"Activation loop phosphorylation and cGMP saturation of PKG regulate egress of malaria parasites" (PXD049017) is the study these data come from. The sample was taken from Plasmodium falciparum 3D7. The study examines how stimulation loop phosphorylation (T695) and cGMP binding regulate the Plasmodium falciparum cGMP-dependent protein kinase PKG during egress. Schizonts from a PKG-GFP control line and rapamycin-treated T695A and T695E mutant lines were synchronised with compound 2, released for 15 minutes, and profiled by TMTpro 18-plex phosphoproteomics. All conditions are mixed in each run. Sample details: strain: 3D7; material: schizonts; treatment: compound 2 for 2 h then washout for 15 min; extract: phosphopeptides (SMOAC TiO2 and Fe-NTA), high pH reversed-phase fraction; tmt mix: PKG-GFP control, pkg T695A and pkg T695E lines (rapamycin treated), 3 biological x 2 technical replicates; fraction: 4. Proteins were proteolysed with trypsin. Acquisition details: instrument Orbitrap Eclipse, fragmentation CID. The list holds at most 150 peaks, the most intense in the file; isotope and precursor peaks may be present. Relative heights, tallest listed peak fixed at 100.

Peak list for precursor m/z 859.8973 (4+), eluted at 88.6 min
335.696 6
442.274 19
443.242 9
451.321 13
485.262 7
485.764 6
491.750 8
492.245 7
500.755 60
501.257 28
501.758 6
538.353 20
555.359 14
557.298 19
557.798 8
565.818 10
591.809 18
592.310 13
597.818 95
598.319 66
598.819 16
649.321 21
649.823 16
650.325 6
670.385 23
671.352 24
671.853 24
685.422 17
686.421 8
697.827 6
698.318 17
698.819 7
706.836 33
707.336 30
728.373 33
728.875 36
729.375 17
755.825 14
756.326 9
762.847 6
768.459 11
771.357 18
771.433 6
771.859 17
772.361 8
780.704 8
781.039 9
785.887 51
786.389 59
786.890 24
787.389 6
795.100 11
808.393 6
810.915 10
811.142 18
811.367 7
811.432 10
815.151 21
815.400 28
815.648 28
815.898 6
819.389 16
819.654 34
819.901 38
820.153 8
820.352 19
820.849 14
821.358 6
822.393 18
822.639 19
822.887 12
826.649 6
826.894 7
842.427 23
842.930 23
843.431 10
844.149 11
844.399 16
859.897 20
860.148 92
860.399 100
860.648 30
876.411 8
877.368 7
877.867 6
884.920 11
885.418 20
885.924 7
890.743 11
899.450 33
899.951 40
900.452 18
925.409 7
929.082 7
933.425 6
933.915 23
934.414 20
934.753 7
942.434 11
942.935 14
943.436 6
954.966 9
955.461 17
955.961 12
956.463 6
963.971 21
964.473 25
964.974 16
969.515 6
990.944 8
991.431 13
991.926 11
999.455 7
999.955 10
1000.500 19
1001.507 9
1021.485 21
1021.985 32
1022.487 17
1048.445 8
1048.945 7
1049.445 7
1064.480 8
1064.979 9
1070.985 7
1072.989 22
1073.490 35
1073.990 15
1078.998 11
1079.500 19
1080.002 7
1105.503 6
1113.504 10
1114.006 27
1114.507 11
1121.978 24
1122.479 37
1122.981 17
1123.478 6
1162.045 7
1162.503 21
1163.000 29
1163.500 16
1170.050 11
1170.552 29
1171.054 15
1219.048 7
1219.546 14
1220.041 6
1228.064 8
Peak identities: 451.321 is y1+, 538.353 is y2+, 685.422 is y3+, 969.515 is y5+, 485.262 is y5++, 597.818 is y7++, 671.352 is y8++, 728.373 is y9++, 785.887 is y10++, 842.427 is y11++, 899.450 is y12++, 963.971 is y13++, 1021.485 is y14++, 1078.998 is y15++, 1162.503 is y16++, 1219.048 is y17++, 442.274 is b1+, 555.359 is b2+, 670.385 is b3+, 335.696 is b3++, 771.433 is b4+, 443.242 is b5++, 1000.500 is b6+, 500.755 is b6++, 557.298 is b7++, 755.825 is b10++, 820.352 is b11++, 877.368 is b12++, 933.915 is b13++, 991.431 is b14++, 1048.445 is b15++, 1121.978 is b16++, 768.459 is y4-CH4SO+, 565.818 is y7-CH4SO++, 954.966 is y13-H2O++, 955.461 is y13-NH3++, 1113.504 is y16-H3PO4++, 1170.050 is y17-H3PO4++, 491.750 is b6-H2O++, 492.245 is b6-NH3++, 591.809 is b8-H3PO4++, 649.321 is b9-H3PO4++, 706.836 is b10-H3PO4++, 771.357 is b11-H3PO4++, 884.920 is b13-H3PO4++, 942.434 is b14-H3PO4++, 999.455 is b15-H3PO4++, 1072.989 is b16-H3PO4++, 859.897 is p++++, 485.764 is y5++ M+1, 501.257 is b6++ M+1, 501.758 is b6++ M+2, 557.798 is b7++ M+1, 592.310 is b8-H3PO4++ M+1, 598.319 is y7++ M+1, 598.819 is y7++ M+2, 649.823 is b9-H3PO4++ M+1, 650.325 is b9-H3PO4++ M+2, 671.853 is y8++ M+1, 686.421 is y3+ M+1, 707.336 is b10-H3PO4++ M+1, 728.875 is y9++ M+1, 729.375 is y9++ M+2, 756.326 is b10++ M+1, 771.859 is b11-H3PO4++ M+1, 772.361 is b11-H3PO4++ M+2, 786.389 is y10++ M+1, 786.890 is y10++ M+2, 787.389 is y10++ M+3, 820.849 is b11++ M+1, 842.930 is y11++ M+1, 843.431 is y11++ M+2, 877.867 is b12++ M+1, 885.418 is b13-H3PO4++ M+1, 885.924 is b13-H3PO4++ M+2, 899.951 is y12++ M+1, 900.452 is y12++ M+2, 934.414 is b13++ M+1, 942.935 is b14-H3PO4++ M+1, 943.436 is b14-H3PO4++ M+2, 955.961 is y13-NH3++ M+1, 956.463 is y13-NH3++ M+2, 964.473 is y13++ M+1, 964.974 is y13++ M+2, 991.926 is b14++ M+1, 999.955 is b15-H3PO4++ M+1, 1001.507 is b6+ M+1, 1021.985 is y14++ M+1, 1022.487 is y14++ M+2, 1048.945 is b15++ M+1, 1049.445 is b15++ M+2, 1073.490 is b16-H3PO4++ M+1, 1073.990 is b16-H3PO4++ M+2, 1079.500 is y15++ M+1, 1080.002 is y15++ M+2, 1114.006 is y16-H3PO4++ M+1, 1114.507 is y16-H3PO4++ M+2, 1122.479 is b16++ M+1, 1122.981 is b16++ M+2, 1123.478 is b16++ M+3, 1163.000 is y16++ M+1, 1163.500 is y16++ M+2, 1170.552 is y17-H3PO4++ M+1, 1171.054 is y17-H3PO4++ M+2, 1219.546 is y17++ M+1, 1220.041 is y17++ M+2
Peptide matches:
#1 [+304.2071]-HIDTNDLS[+79.9663]DDENLDNFPQHM[+15.9949]FSK[+304.2071] (confident)
PTMs: a TMTpro tag on the N-terminus, phosphorylation on S8, oxidation on M20 and a TMTpro tag on K23
Elemental formula: C132[13C]14H221N34[15N]4O53PS
Theoretical neutral mass: 3435.5576 Da
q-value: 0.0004
From protein: DNA replication ATP-dependent helicase/nuclease DNA2, putative (PF3D7_1106700, Q8IIT6)
Location: 77-99
Taxon: Plasmodium falciparum
Residues the ladder does not order: P17-Q18, H19-M20